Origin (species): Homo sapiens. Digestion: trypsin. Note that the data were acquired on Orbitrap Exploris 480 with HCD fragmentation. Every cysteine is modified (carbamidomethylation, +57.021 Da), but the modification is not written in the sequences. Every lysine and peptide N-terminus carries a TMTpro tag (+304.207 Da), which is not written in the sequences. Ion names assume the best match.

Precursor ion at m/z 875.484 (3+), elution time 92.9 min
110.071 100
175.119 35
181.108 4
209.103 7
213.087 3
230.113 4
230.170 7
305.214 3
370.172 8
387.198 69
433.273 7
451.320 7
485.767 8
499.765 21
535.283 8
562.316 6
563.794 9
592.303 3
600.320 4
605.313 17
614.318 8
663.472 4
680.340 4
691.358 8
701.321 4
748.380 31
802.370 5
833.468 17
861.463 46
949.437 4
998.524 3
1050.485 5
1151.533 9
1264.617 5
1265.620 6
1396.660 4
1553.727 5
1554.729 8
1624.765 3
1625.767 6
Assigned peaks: {"175.119": "y1+", "535.283": "y10-H2O++", "305.214": "whole tag"}
Likeliest peptide: ESTEKGSPLGEVVEQGITR (tentative) / PPEPSWQHCPYGKK isolated at M+1 (doubtful)
Precursor neutral mass: 2623.430 Da